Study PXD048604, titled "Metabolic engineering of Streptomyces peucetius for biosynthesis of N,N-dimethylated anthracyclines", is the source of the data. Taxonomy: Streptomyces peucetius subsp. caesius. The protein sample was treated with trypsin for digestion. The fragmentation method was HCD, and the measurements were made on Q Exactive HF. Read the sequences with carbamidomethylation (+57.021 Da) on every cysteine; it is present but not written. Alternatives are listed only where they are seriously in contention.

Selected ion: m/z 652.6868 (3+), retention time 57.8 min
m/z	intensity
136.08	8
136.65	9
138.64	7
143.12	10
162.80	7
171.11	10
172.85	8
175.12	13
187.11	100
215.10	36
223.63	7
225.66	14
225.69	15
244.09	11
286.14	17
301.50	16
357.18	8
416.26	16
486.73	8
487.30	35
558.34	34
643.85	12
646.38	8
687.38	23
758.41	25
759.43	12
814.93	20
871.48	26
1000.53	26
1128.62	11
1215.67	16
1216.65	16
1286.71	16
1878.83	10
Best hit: DVLGDAVASKELAEAAGLAR
Reliability: confident
PTMs: none; Molecular formula: C83H142N24O30; Intensity explained: 76%; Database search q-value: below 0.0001; Source protein: SalK (OGH68_14355, A0ABY6I6C0); Residues: 113-132; Neutral mass: 1955.039 Da
Peak identities:
136.08	8	?
136.65	9	?
138.64	7	?
143.12	10	internal LG-CO
162.80	7	?
171.11	10	internal LG
172.85	8	?
175.12	13	y1+
187.11	100	a2+
215.10	36	b2+
223.63	7	?
225.66	14	?
225.69	15	?
244.09	11	internal GDA
286.14	17	internal LGD
301.50	16	?
357.18	8	internal LGDA
416.26	16	y4+
486.73	8	?
487.30	35	y5+
558.34	34	y6+
643.85	12	y13++
646.38	8	?
687.38	23	y7+
758.41	25	y8+
759.43	12	?
814.93	20	y17++
871.48	26	y18++
1000.53	26	y10+
1128.62	11	y11+
1215.67	16	y12+
1216.65	16	?
1286.71	16	y13+
1878.83	10	?